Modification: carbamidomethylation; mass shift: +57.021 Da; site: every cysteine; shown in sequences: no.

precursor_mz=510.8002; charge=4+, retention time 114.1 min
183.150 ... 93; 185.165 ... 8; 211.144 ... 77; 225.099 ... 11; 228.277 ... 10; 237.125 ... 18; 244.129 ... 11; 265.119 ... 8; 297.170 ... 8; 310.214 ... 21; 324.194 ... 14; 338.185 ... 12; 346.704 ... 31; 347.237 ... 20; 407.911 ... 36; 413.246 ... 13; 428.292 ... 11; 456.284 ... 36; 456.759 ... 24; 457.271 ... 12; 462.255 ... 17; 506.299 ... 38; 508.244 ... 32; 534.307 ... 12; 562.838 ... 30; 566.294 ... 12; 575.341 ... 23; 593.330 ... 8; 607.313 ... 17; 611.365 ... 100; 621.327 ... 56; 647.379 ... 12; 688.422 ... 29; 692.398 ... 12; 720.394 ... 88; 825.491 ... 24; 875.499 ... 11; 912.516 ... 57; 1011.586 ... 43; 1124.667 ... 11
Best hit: TYKDIVVPLVSHLIDSLK [near certain, 99%]
Explained intensity: 85% | Bonds covered: 12 of 17
Matched peaks: y(4) = 462.255 | y(5) = 575.341 | y(6) = 688.422 | y(7) = 825.491 | y(7)^2 = 413.246 | y(8) = 912.516 | y(8)^2 = 456.759 | y(9) = 1011.586 | y(9)^2 = 506.299 | y(10) = 1124.667 | y(10)^2 = 562.838 | y(11)^2 = 611.365 | y(11)^3 = 407.911 | b(2) = 265.119 | b(4) = 508.244 | b(5) = 621.327 | b(6) = 720.394 | a(2) = 237.125 | a(5) = 593.330 | a(6) = 692.398 | internal PL-CO = 183.150 | internal PL = 211.144 | internal SH = 225.099 | internal KD = 244.129 | internal VPL = 310.214 | internal SHL = 338.185 | internal KDIV = 456.284 | internal PLVSH = 534.307

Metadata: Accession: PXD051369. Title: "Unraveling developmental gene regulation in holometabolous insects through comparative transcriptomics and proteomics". The sample material stems from Bombyx mori. Sample conditions: material: whole animal; time: pupa, day 3 post-pupation; stage: pupa. Proteolysis was carried out with trypsin. Recorded with HCD fragmentation (instrument: Orbitrap Exploris 480).